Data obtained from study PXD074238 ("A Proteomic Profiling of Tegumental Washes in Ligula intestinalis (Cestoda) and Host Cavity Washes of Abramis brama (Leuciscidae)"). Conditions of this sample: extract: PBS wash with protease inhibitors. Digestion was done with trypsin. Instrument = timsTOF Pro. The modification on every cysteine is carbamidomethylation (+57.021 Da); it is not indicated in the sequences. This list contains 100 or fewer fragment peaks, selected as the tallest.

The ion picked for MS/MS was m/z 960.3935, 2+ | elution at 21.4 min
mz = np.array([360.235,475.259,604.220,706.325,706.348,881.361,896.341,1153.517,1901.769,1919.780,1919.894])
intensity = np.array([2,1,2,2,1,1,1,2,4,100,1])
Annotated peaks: 360.24 (y3 +GRK); 475.26 (y4 +N(+0.98)); 706.33 (y6 +CA); 1153.52 (y10); 881.36 (y15^2+); 604.22 (b6); 1919.78 (prec)
Sequence: ASSDDQYSSCLCAN(+0.98)GRK
Match probability: 90%
Molecular formula: C74H118N24O32S2 | Calculated monoisotopic mass: 1918.7785 Da | Precursor error: -3.2 ppm | Bond coverage: 6 of 16 | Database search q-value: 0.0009 | Observed mass: 1918.772 Da | Order not shown by the fragments: A1-S2, S3-Q6, S8-L11, C12-A13, G15-K17